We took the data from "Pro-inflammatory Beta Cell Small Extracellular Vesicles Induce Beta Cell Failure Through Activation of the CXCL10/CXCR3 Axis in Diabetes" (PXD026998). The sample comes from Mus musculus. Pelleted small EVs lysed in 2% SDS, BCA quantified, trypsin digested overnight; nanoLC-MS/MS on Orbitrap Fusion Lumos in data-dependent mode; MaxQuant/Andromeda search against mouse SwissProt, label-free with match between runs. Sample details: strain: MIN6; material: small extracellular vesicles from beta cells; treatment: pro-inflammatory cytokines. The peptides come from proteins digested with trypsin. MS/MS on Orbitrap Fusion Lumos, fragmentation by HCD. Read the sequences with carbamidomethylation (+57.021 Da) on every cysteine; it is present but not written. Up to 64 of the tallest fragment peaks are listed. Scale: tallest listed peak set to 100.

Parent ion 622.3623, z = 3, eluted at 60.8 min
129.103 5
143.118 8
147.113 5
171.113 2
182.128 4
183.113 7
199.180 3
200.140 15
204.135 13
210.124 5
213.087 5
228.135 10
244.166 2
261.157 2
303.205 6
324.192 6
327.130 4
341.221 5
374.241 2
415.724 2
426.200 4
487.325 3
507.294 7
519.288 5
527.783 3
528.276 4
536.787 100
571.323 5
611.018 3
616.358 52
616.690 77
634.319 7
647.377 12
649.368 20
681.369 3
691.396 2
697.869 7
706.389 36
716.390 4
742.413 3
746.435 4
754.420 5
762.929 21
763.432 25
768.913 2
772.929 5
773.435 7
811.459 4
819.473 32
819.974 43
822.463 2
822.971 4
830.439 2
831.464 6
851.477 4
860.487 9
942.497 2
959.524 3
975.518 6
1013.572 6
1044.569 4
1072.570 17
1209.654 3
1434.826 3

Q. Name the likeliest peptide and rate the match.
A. QVLLNGVQPSRADALVGK (prob. 0.98)

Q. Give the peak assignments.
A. 616.690 is precursor-NH3+++, 616.358 is precursor-H2O+++, 819.974 is y16++ M+1, 706.389 is y14++, 819.473 is y16++, 763.432 is y15++ M+1, 762.929 is y15++, 649.368 is y13++, 200.140 is a2+, 204.135 is y2+, 228.135 is b2+, 860.487 is y17-NH3++, 507.294 is y10++, 697.869 is y14-NH3++, 773.435 is b15-NH3++, 1013.572 is y10+, 324.192 is b3-NH3+, 303.205 is y3+, 831.464 is b16++, 754.420 is y15-NH3++, 341.221 is b3+, 129.103 is y1-H2O+, 571.323 is y11++, 210.124 is b2-H2O+, 147.113 is y1+, 772.929 is b15-H2O++, 822.971 is b16-NH3++, 716.390 is b14-H2O++, 851.477 is b17-NH3++, 681.369 is b13-NH3++, 487.325 is y5+, 822.463 is b16-H2O++, 244.166 is y5++
Another precursor seems to contribute: GLPDNVSSVLNK, 2+, precursor 621.84. Ions: 171.113 is b2+, 261.157 is y2+, 374.241 is y3+, 647.377 is y6+, 975.518 is y9+, 1072.570 is y10+